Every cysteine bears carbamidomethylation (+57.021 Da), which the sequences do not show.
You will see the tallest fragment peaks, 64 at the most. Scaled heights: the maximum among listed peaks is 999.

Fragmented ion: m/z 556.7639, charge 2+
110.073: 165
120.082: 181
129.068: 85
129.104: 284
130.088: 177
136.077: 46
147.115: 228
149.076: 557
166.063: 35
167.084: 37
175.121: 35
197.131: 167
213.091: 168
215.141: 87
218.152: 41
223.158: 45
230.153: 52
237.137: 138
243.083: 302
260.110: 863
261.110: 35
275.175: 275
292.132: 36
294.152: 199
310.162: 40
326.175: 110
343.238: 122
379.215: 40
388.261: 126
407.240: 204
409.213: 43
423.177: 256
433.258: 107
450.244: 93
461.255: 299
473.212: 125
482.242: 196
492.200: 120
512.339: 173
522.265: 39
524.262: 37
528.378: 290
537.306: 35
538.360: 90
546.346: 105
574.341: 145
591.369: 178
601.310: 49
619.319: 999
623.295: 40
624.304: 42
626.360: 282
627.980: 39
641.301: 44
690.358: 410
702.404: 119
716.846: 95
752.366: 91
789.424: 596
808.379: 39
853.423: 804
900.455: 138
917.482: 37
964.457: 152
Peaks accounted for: y1-H2O = 129.104, y1-NH3 = 130.088, imm Y = 136.077, y1 = 147.115, int. PD = 213.091, y2-CH4SO = 230.153, b2-NH3 = 243.083, b2 = 260.110, int. QY = 292.132, y2 = 294.152, y5++ = 310.162, int. PDL = 326.175, y3-CH4SO = 343.238, y3 = 407.240, b3 = 423.177, int. PDLM(ox) = 473.212, y8-H2O++ = 482.242, y4 = 522.265, y5-H2O = 601.310, y5 = 619.319, y6-CH4SO = 626.360, y6 = 690.358, y7-CH4SO = 789.424, y7 = 853.423, y8-CH4SO = 917.482, y8-NH3 = 964.457
ID: MQYAPDLM(ox)K
Probability: 99%
Other candidates: none close
Molecular formula: C48H77N11O15S2
Monoisotopic mass: 1111.5042 Da
Precursor error: +8.1 ppm
Stretches of unproven order: M1-Q2

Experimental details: Source organism: Homo sapiens. Proteolysis: trypsin. Fragmentation used: HCD.